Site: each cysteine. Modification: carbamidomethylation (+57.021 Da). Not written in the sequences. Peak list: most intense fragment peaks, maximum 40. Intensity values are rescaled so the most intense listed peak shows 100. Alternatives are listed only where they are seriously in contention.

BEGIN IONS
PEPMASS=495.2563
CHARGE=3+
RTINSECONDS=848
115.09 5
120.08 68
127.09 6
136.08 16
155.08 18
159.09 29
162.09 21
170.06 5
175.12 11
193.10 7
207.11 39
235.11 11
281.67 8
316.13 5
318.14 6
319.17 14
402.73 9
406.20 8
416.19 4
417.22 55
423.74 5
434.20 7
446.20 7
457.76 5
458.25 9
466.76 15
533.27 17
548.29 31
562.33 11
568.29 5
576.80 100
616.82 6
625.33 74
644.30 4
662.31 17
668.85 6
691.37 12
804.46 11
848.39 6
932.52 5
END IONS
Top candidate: FSPGYQIEK[+28.0313]SSGR, 90%
Formula: C66H102N18O21
Calculated monoisotopic mass: 1482.7467 Da
Mass error: +0.3 ppm
Observed mass: 1482.747 Da
Order not fixed by the main ion series: S11-G12
Assignments: 120.08 imm(F), 127.09 PG-CO internal, 136.08 imm(Y), 155.08 PG internal, 175.12 y1, 207.11 a2, 235.11 b2, 281.67 y5^2, 318.14 PGY internal, 319.17 y3, 402.73 y7^2, 406.20 y4, 417.22 y11^3, 446.20 PGYQ internal, 457.76 y8-H2O^2, 458.25 y8-NH3^2, 466.76 y8^2, 548.29 y9^2, 562.33 y5, 568.29 y10-NH3^2, 576.80 y10^2, 616.82 y11-NH3^2, 625.33 y11^2, 668.85 y12^2, 691.37 y6, 804.46 y7, 932.52 y8

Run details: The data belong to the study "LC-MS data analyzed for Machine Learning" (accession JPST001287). Source organism: Mus musculus. Experimental condition: strain: C57BL/6; material: liver; health: healthy adult male; extract: tryptic and Lys-C peptides; mix: light and heavy dimethyl-labelled liver digest 1:1. Enzyme: trypsin. Note that the instrument was Q Exactive.